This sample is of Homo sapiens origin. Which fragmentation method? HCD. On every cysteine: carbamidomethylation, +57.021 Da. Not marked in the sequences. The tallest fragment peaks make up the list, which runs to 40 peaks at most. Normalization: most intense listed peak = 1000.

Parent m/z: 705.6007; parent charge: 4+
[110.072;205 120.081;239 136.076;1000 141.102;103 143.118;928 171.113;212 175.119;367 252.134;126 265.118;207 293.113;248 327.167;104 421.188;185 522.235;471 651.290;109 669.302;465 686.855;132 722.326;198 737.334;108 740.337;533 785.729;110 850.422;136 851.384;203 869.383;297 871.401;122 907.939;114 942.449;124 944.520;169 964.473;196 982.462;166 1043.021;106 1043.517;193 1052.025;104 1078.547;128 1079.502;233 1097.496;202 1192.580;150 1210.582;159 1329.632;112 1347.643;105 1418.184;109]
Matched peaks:
175.119 y1
421.188 y3
522.235 y4
669.302 y5
740.337 y6
869.383 y7
982.462 y8
1097.496 y9
1210.582 y10
1347.643 y11
1052.025 y18 2+
651.290 y5-H2O
722.326 y6-H2O
851.384 y7-H2O
1192.580 y10-H2O
1329.632 y11-H2O
907.939 y15-NH3 2+
1043.021 y18-H2O 2+
1043.517 y18-NH3 2+
1078.547 y19-H2O 2+
265.118 YE-CO internal
293.113 YE internal
327.167 TPAG internal
110.072 imm(H)
120.081 imm(F)
136.076 imm(Y)
Match: [Acetyl]-IYETPAGTILYHAHLDIEAFTMDR (0.90)
PTMs: acetylation on the N-terminus; Chemical formula: C128H191N31O39S; Theoretical neutral mass: 2818.3636 Da; Precursor mass error: +3.6 ppm; Backbone bonds with an ion: 11 of 23; Organism: Homo sapiens; Observed mass: 2818.374 Da; Order taken from the database: I1-A6, G7-A13, M22-D23